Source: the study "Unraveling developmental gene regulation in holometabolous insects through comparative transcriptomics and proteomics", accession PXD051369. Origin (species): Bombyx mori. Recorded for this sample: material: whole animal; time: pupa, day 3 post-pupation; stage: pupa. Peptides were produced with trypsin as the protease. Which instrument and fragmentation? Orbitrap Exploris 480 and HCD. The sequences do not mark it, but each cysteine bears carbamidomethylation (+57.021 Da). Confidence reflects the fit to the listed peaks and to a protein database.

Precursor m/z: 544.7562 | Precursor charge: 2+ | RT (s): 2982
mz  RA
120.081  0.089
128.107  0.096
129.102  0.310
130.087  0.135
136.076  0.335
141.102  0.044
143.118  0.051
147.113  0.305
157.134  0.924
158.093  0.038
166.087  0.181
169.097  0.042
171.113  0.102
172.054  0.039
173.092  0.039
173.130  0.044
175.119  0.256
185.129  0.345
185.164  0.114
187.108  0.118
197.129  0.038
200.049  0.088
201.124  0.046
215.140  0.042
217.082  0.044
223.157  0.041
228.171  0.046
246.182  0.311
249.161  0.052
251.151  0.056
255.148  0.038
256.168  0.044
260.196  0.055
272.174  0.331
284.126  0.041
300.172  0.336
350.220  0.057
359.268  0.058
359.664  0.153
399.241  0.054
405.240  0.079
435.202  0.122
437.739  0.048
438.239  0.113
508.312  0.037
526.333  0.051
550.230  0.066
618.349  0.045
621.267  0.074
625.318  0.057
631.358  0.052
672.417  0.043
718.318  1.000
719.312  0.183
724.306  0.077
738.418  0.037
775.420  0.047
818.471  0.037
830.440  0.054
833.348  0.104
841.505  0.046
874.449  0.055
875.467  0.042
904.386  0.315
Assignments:
| m/z | ion |
|---|---|
| 175.119 | y1 |
| 435.202 | y3 |
| 550.230 | y4 |
| 621.267 | y5 |
| 718.318 | y6 |
| 359.664 | y6²⁺ |
| 833.348 | y7 |
| 904.386 | y8 |
| 185.129 | b2 |
| 256.168 | b3 |
| 158.093 | y1-NH3 |
| 157.134 | a2 |
| 228.171 | a3 |
| 141.102 | internal-PA-CO |
| 169.097 | internal-PA |
| 284.126 | internal-ADP |
Interpretation: AIADPADMER 0.99
PTMs: none
Formula: C44H73N13O17S
Bond coverage: 7 of 9